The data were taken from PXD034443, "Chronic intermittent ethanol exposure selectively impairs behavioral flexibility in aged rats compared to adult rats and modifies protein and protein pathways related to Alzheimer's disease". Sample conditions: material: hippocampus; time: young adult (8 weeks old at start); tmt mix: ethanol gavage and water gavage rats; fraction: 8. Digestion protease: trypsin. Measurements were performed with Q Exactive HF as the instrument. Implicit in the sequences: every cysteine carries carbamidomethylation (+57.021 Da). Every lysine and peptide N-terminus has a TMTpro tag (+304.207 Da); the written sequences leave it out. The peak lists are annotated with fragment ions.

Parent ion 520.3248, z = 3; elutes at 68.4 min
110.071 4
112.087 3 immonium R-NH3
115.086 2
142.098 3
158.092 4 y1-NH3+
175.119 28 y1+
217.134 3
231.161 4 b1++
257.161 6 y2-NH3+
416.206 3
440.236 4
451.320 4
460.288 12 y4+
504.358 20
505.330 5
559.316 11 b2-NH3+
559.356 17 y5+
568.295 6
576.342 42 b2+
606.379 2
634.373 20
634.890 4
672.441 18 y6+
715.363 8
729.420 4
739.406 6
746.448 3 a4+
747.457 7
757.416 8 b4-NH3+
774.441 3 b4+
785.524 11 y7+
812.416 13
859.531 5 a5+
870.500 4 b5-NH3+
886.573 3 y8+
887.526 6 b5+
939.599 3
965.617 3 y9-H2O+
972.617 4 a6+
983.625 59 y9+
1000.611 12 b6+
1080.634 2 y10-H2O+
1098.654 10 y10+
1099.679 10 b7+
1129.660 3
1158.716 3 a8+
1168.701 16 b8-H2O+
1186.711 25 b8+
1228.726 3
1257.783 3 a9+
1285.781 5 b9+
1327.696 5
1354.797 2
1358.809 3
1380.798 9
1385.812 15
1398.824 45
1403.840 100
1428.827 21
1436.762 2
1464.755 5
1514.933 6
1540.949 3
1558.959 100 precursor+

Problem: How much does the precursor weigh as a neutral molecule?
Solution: (m/z − 1.00728) × 3 = 1557.953 Da.

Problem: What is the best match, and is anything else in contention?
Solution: RDPTLLVSVVR (0.99)

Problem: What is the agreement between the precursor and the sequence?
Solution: That is an error of -0.1 ppm, since the calculated m/z is 520.3248.

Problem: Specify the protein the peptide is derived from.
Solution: Exocyst complex component 3 (Exoc3, Q62825), residues 214 to 224.

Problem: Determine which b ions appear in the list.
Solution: b1, b2, b4, b5, b6, b7, b8 and b9.